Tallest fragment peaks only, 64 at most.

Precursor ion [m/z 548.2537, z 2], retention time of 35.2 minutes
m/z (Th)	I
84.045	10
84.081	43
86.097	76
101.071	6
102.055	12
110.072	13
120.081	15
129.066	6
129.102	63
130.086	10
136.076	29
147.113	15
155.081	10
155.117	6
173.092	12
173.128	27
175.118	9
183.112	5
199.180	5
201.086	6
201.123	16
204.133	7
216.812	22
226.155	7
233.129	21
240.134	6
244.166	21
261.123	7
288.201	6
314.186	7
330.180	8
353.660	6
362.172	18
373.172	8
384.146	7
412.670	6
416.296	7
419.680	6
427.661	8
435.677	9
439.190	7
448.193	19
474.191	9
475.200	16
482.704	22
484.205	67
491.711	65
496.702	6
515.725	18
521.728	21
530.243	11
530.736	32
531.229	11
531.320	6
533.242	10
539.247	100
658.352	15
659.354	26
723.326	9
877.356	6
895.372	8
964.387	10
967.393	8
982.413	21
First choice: LSGDLEAGAPK with a calcium ion in place of two protons (+37.947 Da); the site is not settled, 90%
From protein: Treacle protein (Tcof1, O08784)
Position in protein: 1190-1200
Species: Mus musculus
Annotation: {"539.25": "parent-H2O++", "86.10": "imm L/I", "491.71": "y10++", "129.10": "y1-H2O+", "84.08": "imm K-NH3", "173.13": "a2+", "482.70": "y10-H2O++", "244.17": "y2+", "982.41": "y10+", "448.19": "y9++", "362.17": "y7++", "201.12": "b2+", "147.11": "y1+", "130.09": "y1-NH3+", "964.39": "y10-H2O+", "723.33": "y7+", "895.37": "y9+", "373.17": "b4+", "226.16": "y2-H2O+", "439.19": "y9-H2O++", "101.07": "internal AG-CO", "877.36": "y9-H2O+", "419.68": "y8++", "353.66": "y7-NH3++", "240.13": "b3-H2O+", "129.07": "internal AG", "183.11": "b2-H2O+"}

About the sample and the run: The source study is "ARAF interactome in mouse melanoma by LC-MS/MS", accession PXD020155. The specimen is from Mus musculus. The sample: strain: NRAS-mutated mouse melanoma cells; material: cultured melanoma cells; medium: HAM F-12 with 10% fetal bovine serum; extract: anti-ARAF immunoprecipitation, on-bead tryptic digest. Cleaved with trypsin. The mass spectrometer used was Q Exactive HF-X, with HCD as the fragmentation method.